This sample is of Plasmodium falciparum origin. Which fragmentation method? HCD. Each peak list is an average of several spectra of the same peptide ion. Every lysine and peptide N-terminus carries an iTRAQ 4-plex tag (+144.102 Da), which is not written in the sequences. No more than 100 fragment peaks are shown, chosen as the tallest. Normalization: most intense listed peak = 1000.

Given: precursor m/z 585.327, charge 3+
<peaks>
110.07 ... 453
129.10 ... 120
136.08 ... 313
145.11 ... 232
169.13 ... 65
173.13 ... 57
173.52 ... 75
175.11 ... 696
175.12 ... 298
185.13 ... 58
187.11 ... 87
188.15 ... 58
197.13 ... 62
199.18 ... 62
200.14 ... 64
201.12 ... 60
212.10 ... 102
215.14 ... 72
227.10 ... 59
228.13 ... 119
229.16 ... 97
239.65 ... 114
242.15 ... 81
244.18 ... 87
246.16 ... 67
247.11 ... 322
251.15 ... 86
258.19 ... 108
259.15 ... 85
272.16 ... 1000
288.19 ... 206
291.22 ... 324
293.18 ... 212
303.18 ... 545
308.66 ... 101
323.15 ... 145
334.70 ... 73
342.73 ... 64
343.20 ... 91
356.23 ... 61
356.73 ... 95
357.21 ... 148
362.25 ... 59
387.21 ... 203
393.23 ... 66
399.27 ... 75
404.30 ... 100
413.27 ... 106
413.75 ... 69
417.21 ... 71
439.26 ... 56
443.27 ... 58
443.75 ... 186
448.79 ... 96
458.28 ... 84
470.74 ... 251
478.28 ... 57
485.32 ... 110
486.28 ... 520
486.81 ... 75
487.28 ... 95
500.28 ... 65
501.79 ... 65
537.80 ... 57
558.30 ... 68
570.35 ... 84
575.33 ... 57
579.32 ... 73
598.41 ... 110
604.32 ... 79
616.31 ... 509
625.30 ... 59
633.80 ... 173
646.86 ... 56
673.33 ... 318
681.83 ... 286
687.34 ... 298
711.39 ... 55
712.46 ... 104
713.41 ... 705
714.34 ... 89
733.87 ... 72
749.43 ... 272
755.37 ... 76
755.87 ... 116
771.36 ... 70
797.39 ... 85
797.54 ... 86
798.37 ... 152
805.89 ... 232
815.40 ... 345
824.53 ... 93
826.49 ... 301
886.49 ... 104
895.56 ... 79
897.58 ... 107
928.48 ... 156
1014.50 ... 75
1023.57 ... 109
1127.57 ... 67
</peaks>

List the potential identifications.
GGQVVQLLQAPTDQR (confidence 99%)

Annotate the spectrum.
175.12	y1
303.18	y2
616.31	y5
308.66	y5++
687.34	y6
815.40	y7
928.48	y8
259.15	b2
387.21	b3
486.28	b4
713.41	b6
826.49	b7
797.39	y7-H2O
798.37	y7-NH3
1023.57	y9-H2O
458.28	a4
579.32	precursor-H2O+++
145.11	whole tag
487.28	b4 isotope

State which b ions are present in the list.
b2, b3, b4, b6 and b7.

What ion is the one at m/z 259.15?
At m/z 259.15: b2, corresponding to the first 2 residues (GG), charge 1+.

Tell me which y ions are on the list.
y1, y2, y5, y6, y7 and y8.